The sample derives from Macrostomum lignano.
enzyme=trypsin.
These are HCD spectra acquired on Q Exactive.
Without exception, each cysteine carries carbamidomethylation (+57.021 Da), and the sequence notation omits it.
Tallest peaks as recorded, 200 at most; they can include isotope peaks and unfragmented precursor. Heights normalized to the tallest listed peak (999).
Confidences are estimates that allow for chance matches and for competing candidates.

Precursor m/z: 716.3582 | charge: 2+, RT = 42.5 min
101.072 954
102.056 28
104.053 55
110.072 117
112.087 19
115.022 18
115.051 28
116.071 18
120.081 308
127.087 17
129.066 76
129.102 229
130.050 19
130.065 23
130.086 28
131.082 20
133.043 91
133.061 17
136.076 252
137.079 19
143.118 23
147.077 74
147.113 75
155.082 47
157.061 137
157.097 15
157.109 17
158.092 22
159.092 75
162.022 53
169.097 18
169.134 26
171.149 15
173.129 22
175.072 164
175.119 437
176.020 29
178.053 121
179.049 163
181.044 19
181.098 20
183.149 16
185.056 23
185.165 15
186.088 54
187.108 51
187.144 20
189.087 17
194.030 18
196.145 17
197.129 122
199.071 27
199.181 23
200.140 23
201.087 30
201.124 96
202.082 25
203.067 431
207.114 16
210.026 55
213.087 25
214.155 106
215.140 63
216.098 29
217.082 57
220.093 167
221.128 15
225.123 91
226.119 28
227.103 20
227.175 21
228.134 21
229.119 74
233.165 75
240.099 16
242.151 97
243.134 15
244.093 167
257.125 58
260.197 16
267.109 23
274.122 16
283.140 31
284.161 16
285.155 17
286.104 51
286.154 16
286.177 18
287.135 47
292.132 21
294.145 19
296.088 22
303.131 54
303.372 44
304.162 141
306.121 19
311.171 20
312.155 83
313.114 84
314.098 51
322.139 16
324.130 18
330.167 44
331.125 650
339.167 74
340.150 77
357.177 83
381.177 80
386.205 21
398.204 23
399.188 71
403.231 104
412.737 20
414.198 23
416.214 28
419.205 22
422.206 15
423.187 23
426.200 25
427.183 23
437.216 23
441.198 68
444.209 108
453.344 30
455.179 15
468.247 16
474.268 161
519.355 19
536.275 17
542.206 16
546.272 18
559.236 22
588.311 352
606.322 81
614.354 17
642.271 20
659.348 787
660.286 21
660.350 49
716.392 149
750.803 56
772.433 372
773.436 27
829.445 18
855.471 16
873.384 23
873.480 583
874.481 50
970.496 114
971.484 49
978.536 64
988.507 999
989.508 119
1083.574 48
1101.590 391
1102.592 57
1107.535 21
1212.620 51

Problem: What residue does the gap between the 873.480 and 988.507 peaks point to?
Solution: It works out to 115.027, which fits aspartate (D) (residue mass 115.027).

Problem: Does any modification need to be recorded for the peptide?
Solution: No reportable modification.

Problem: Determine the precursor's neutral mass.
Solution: 1430.702 Da, i.e. (m/z − 1.00728) × 2.

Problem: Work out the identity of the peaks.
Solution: 175.119 [y1], 304.162 [y2], 403.231 [y3], 474.268 [y4], 588.311 [y5], 659.348 [y6], 772.433 [y7], 873.480 [y8], 988.507 [y9], 1101.590 [y10], 203.067 [b2], 331.125 [b3], 444.209 [b4], 559.236 [b5], 660.286 [b6], 157.109 [y1-H2O], 158.092 [y1-NH3], 286.154 [y2-H2O], 287.135 [y2-NH3], 386.205 [y3-NH3], 855.471 [y8-H2O], 970.496 [y9-H2O], 971.484 [y9-NH3], 1083.574 [y10-H2O], 1212.620 [y11-NH3], 606.322 [y11-H2O++], 185.056 [b2-H2O], 313.114 [b3-H2O], 314.098 [b3-NH3], 426.200 [b4-H2O], 427.183 [b4-NH3], 542.206 [b5-NH3], 642.271 [b6-H2O], 175.072 [a2], 303.131 [a3], 416.214 [a4], 186.088 [int. AN], 187.144 [int. TL-CO], 189.087 [int. DT-CO], 197.129 [int. TL-H2O], 199.071 [int. DT-H2O], 201.124 [int. LD-CO], 214.155 [int. QL-CO], 215.140 [int. TL], 216.098 [int. DQ-CO], 217.082 [int. DT], 229.119 [int. LD], 242.151 [int. QL], 244.093 [int. DQ], 257.125 [int. ANA], 285.155 [int. NAV], 286.177 [int. TLA], 312.155 [int. LDT-H2O], 330.167 [int. LDT], 357.177 [int. DQL], 414.198 [int. NAVE], 101.072 [immonium Q], 102.056 [immonium E], 112.087 [immonium R-NH3], 660.350 [y6 13C], 773.436 [y7 13C], 874.481 [y8 13C], 989.508 [y9 13C], 1102.592 [y10 13C]

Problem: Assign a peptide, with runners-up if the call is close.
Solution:
#1 SDQLDTLANAVER | near certain, 99%

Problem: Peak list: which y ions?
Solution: y1, y2, y3, y4, y5, y6, y7, y8, y9 and y10.

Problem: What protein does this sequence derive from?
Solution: PKD_channel domain-containing protein (A0A1I8GLP2), residues 1107 to 1119 (not unique: other genes encoding it, 4).

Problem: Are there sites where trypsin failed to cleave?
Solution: None present.

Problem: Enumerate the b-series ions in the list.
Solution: b2, b3, b4, b5 and b6.